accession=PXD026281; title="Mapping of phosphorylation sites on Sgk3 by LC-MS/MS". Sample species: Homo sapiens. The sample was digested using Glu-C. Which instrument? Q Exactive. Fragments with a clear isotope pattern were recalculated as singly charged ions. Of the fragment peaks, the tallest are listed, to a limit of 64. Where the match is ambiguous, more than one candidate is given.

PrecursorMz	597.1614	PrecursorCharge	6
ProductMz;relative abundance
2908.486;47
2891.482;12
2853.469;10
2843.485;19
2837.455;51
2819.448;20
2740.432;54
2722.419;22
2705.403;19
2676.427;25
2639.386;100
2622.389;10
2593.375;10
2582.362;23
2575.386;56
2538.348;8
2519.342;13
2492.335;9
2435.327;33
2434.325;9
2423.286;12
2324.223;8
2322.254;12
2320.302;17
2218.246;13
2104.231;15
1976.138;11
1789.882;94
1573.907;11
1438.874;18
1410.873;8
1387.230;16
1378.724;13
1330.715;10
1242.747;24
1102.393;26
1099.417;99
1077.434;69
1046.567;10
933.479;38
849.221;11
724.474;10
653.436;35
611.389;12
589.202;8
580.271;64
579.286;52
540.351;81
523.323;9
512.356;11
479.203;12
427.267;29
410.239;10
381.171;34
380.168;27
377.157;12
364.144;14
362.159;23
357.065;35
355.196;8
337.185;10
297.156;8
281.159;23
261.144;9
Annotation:
  1976.14 y18
  2104.23 y19
  2320.30 y21
  2435.33 y22
  2582.36 y23
  2639.39 y24
  2740.43 y25
  427.27 b4
  540.35 b5
  653.44 b6
  724.47 b7
  2575.39 y24-CH4SO
  2676.43 y25-CH4SO
  2722.42 y25-H2O
  2837.46 y26-NH3
  2908.49 y27-NH3
  297.16 b3-NH3
  410.24 b4-NH3
  523.32 b5-NH3
  512.36 a5
Leading candidate: NAKILIANTGM[Oxidation]DTDKIKIFGSRVRVDSTAKVAE [90%]
Mods: oxidation on M11
Chemical formula: C154H265N45O50S
Monoisotopic mass: 3576.9298 Da
Error: -1.4 ppm
Explained intensity: 40%
Bonds covered: 11 of 32
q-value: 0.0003
Protein match: T-complex protein 1 subunit beta (CCT2, P78371)
Protein positions: 234-266
Observed mass: 3576.925 Da
Residues the ladder does not order: N1-I4, T13-D14, I16-E33